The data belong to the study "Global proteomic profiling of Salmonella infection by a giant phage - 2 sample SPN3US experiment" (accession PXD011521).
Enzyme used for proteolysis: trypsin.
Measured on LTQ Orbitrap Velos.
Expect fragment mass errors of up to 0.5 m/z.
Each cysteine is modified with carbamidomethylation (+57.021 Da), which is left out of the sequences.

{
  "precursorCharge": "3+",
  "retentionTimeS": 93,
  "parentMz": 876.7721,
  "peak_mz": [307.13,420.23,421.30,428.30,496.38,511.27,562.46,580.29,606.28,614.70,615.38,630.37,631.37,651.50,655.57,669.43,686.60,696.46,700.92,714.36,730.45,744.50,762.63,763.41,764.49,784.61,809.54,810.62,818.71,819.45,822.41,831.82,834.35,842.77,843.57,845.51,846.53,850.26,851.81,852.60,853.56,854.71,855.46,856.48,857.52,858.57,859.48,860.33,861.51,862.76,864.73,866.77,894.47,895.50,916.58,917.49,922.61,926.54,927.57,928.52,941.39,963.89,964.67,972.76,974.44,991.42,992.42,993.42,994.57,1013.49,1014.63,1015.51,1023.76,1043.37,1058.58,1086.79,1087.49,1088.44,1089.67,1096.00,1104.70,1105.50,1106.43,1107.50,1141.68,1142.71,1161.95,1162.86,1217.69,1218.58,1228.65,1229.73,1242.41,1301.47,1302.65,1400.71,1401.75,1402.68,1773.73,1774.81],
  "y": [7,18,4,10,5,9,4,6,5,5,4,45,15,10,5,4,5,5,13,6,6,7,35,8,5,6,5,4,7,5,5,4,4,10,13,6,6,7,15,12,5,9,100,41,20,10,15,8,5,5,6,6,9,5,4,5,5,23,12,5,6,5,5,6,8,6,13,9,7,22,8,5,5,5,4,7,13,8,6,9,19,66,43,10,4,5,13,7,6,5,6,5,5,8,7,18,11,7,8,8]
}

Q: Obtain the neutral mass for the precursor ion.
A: The value is 2627.294 Da, the product of (m/z − 1.00728) and 3.

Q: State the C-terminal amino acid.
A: K (lysine).

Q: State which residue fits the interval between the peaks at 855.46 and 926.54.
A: Difference 71.08, in line with alanine (A) (residue mass 71.04).

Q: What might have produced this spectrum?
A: {"YFQGSFDFLPVVSQSAPQPILCK": "very high, 99%"}

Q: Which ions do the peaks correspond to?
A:
m/z 855.46: y7
m/z 1105.50: b9
m/z 630.37: y5
m/z 1106.43: b9+i
m/z 856.48: y7+i
m/z 762.63: y14²⁺
m/z 926.54: y8
m/z 1013.49: y9
m/z 1400.71: b12
m/z 420.23: y3
m/z 851.81: b15²⁺
m/z 631.37: y5+i
m/z 992.42: b8
m/z 700.92: b12²⁺
m/z 1087.49: b9-H2O
m/z 1161.95: b21²⁺
m/z 927.57: y8+i
m/z 1401.75: b12+i
m/z 651.50: b11²⁺
m/z 428.30: y7²⁺
m/z 993.42: b8+i
m/z 1096.00: b20-H2O²⁺ or y20²⁺
m/z 1773.73: b16
m/z 1014.63: y9+i
m/z 1774.81: b16+i
m/z 974.44: b8-H2O
m/z 744.50: b13²⁺
m/z 307.13: y2
m/z 1228.65: y11
m/z 730.45: b6
m/z 1023.76: y18²⁺
m/z 1229.73: y11+i
m/z 1141.68: y10
m/z 421.30: y3+i